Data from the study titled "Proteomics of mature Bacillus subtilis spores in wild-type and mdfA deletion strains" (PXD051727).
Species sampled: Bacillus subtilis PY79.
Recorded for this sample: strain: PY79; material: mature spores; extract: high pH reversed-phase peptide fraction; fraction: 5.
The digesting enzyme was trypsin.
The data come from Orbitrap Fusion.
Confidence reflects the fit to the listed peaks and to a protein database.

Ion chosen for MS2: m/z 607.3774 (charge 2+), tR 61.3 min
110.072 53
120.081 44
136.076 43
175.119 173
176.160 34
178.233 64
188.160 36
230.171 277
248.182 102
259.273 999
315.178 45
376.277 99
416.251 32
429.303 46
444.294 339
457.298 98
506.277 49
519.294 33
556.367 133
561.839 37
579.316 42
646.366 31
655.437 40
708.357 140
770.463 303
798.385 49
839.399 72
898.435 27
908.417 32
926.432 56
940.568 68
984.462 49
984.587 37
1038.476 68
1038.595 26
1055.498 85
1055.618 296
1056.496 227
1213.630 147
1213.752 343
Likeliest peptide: [TMT6plex]-GGLVVDIGVR (near certain, 99%)
Modifications: a TMT 6/10/11-plex tag on the N-terminus | Calculated mass: 1212.7393 Da | Mass error: +0.8 ppm | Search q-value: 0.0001 | Protein match: Small ribosomal subunit protein bS1 homolog (ypfD, P38494) | Protein positions: 115-124 | Observed mass: 1212.740 Da | Residues the ladder does not order: G1-L3, I7-G8
Identified fragments:
- 175.119: y1
- 444.294: y4
- 457.298: b3
- 556.367: b4
- 655.437: b5
- 770.463: b6
- 940.568: b8
- 429.303: a3
- 1213.752: prec
- 230.171: whole tag
Another precursor seems to contribute: [TMT6plex]-WYEMSIR, charge 2, m/z 607.32; its peaks: y4 506.277, b2 579.316, b3 708.357, y6 798.385, b4 839.399, b5 926.432